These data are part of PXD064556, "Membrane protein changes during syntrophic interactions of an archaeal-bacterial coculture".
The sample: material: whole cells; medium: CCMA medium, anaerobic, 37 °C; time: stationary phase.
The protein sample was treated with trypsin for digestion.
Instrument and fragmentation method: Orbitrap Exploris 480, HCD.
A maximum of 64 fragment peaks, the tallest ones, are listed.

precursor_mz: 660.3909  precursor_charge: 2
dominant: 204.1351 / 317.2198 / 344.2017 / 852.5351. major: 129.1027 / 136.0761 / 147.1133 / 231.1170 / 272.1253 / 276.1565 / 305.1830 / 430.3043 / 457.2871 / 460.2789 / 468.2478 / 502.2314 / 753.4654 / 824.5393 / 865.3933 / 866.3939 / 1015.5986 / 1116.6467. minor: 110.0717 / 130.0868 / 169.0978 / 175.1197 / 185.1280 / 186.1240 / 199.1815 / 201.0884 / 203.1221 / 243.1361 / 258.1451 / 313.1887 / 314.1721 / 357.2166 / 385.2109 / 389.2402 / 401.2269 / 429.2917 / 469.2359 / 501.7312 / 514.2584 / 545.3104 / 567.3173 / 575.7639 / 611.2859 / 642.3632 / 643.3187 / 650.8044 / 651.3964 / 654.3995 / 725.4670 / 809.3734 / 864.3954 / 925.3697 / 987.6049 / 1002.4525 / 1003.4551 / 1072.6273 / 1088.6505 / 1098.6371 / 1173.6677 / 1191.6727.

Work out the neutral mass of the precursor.
The value is 1318.767 Da, the product of (m/z − 1.00728) and 2.

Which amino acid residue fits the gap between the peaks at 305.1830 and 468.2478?
Taking the difference yields 163.0648, in agreement with tyrosine (Y), residue mass 163.0633.

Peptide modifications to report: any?
No, nothing to report.

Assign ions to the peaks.
129.1027 is y1-H2O, 130.0868 is y1-NH3, 136.0761 is imm(Y), 147.1133 is y1, 186.1240 is y2-H2O, 199.1815 is a2, 204.1351 is y2, 272.1253 is DGV internal, 305.1830 is y3, 468.2478 is y4, 567.3173 is y5, 654.3995 is b6, 725.4670 is a7, 753.4654 is b7, 824.5393 is a8, 852.5351 is b8, 987.6049 is a9, 1015.5986 is b9, 1088.6505 is a10, 1098.6371 is b10-H2O, 1116.6467 is b10, 1173.6677 is b11

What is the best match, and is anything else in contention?
LLRDGVVVYTGK (0.99)

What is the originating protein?
Translation initiation factor IF-2 (infB, Q72ER1, Nitratidesulfovibrio vulgaris), residues 1020 to 1031.

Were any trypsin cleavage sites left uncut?
1, located after R3.

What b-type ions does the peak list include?
b6, b7, b8, b9, b10 and b11.